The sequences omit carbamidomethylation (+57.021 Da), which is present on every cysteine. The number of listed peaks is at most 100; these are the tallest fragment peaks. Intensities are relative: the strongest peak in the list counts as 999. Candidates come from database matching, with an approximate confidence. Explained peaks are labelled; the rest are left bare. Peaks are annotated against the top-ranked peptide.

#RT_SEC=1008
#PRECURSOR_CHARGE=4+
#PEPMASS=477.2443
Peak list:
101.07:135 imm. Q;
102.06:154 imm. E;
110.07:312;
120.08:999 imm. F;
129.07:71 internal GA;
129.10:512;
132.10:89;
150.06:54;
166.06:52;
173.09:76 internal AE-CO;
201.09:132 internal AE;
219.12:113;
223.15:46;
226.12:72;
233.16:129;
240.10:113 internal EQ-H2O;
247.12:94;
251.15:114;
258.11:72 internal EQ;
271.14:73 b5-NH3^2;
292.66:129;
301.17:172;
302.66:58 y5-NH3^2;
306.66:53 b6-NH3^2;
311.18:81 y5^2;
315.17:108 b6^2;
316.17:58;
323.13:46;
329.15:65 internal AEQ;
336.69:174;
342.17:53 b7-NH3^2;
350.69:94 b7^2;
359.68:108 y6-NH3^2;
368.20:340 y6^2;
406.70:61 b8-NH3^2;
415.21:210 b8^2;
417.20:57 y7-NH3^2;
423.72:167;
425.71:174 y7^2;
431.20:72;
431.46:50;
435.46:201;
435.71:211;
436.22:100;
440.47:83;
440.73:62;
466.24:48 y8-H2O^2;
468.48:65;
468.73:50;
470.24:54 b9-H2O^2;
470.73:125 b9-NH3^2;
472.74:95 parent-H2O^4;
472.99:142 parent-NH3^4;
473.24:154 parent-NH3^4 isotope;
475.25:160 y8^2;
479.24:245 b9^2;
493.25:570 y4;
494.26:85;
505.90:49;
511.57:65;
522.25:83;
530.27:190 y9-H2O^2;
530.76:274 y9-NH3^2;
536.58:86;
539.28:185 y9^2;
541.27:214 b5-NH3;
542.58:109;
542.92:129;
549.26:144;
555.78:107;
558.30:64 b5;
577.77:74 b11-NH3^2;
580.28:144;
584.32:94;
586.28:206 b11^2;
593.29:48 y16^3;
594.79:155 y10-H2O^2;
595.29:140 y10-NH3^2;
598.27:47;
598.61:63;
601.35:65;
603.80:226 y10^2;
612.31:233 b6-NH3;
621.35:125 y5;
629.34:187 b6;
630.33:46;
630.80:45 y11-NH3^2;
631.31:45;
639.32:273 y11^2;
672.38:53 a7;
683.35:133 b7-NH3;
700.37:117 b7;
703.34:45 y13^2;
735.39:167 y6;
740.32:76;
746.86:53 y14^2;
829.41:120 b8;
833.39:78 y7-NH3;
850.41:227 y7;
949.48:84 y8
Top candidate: KRESGAAEQVDNKGRNF
Estimated confidence: 99%
PTMs: none
Theoretical neutral mass: 1904.9453 Da
Precursor error: +1.5 ppm
Explained intensity: 65%
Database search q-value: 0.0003
Species: Homo sapiens
Neutral mass: 1904.948 Da
Residues whose order the peaks leave open: R2-E3, G14-F17

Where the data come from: Species: Homo sapiens. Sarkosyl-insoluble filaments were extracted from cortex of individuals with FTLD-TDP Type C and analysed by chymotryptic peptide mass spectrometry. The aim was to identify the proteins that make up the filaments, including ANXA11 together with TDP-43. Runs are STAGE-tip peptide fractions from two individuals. Conditions of this sample: material: prefrontal cortex, sarkosyl-insoluble filament extract; clinical group: FTLD-TDP type C; extract: sarkosyl-insoluble, chymotrypsin digest; fraction: 1. The peptides come from proteins digested with chymotrypsin. Spectra from Q Exactive Plus, fragmentation method HCD.